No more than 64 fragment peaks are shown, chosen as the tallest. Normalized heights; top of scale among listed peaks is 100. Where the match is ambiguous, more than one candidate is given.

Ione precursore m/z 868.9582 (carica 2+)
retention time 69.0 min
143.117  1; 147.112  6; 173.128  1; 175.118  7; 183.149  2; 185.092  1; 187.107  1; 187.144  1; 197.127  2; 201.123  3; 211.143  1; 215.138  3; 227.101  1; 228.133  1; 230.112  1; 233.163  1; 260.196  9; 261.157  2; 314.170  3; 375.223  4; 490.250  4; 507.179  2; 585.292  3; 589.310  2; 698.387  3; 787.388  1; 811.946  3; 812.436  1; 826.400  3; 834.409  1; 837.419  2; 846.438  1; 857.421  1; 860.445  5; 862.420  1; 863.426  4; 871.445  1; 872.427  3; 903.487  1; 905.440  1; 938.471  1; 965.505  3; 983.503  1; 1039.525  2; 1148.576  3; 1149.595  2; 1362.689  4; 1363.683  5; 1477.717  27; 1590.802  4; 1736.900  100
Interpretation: N(deam)RDVVLTTTFVDDIK
Conf.: good
Modified residues: deamidation on N1 | Formula: C76H125N19O27 | Calculated monoisotopic mass: 1735.8992 Da | Bonds covered: 9 of 14 | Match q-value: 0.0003 | Protein match: Complement component C9 (C9, P02748) | Precursor neutral mass: 1735.902 Da | Order not shown by the fragments: N1-V5, T9-F10
Matched peaks:
y1: 147.112
y2: 260.196
int(DVV): 314.170
y3: 375.223
y4: 490.250
b5: 585.292
y5: 589.310
b6: 698.387
b14-NH3++: 787.388
y7: 837.419
precursor-NH3++: 860.445
y8: 938.471
b9-H2O: 983.503
y9: 1039.525
b10: 1148.576
b12: 1362.689
b12 iso1: 1363.683
b13: 1477.717
b14: 1590.802
precursor: 1736.900

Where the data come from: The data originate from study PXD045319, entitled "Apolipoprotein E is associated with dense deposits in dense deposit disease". The sample originates from Homo sapiens. Conditions of this sample: material: laser-microdissected glomeruli (FFPE kidney biopsy); clinical group: dense deposit disease. The proteins were cleaved with trypsin.